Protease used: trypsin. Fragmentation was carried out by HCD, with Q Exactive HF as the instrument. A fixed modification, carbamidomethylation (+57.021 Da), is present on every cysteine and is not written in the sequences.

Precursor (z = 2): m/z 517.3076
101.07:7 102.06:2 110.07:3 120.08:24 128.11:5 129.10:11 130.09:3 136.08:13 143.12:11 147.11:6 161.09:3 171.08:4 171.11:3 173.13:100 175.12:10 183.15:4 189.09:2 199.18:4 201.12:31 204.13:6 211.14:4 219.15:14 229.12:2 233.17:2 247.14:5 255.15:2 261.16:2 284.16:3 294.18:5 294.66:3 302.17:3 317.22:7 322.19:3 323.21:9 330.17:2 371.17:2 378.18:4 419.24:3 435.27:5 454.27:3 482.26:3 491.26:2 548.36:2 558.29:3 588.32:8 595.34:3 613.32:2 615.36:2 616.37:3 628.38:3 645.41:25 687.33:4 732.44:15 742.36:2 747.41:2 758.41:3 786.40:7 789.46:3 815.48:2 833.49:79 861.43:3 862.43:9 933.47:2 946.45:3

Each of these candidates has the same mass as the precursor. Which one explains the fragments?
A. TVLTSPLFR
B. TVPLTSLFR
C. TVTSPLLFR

TVTSPLLFR, candidate C. Matched b and y ions stand at 5 for A, 5 for B and 10 for C.

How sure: very strong, 99%
Assigned peaks: 173.13 = a2, 833.49 = y7, 201.12 = b2, 645.41 = y5, 120.08 = imm(F), 732.44 = y6, 175.12 = y1, 323.21 = y5++, 435.27 = y3, 183.15 = int(PL-CO), 211.14 = int(PL), 171.08 = int(TS-H2O), 322.19 = y2, 161.09 = int(TS-CO), 302.17 = b3, 284.16 = b3-H2O, 628.38 = y5-NH3, 548.36 = y4, 189.09 = int(TS), 233.17 = int(LF-CO), 261.16 = int(LF), 815.48 = y7-H2O